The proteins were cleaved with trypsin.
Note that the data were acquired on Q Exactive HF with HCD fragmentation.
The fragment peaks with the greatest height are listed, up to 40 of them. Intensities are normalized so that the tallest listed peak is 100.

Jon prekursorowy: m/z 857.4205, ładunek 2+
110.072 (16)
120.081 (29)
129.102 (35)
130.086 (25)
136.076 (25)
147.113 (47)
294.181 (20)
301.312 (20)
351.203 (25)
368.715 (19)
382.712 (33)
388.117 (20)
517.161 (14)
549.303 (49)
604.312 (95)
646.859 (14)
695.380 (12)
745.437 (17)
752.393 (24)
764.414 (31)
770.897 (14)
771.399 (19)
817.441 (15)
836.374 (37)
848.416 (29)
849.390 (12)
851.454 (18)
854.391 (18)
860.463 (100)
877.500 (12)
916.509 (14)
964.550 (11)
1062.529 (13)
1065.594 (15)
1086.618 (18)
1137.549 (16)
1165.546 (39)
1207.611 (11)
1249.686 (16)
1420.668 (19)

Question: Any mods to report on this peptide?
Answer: Yes. To be listed: oxidation on W8.

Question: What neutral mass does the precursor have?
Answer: 1712.826 Da = 2 × (m/z − 1.00728).

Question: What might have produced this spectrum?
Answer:
  RTIQFVDW(ox)CPTGFK	90%

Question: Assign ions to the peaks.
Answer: y1 147.113 | y2 294.181 | y3 351.203 | y5 549.303 | y7 854.391 | b6 745.437 | b7 860.463 | b8 1062.529 | b9 1165.546 | b12 1420.668 | y1-H2O 129.102 | y1-NH3 130.086 | y7-H2O 836.374 | a9 1137.549 | precursor-H2O 2+ 848.416 | Imm-F 120.081

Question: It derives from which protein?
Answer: Tubulin alpha-1A chain (Tuba1a, P68369), residues 339 to 352; number of other genes with the same peptide: 4.

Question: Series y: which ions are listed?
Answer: y1, y2, y3, y5 and y7.

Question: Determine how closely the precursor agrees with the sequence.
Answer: theoretical_mz=857.4245; error=-4.7 ppm.

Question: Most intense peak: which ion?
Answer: It is b7 at m/z 860.463: the first 7 residues (RTIQFVD), charge 1+.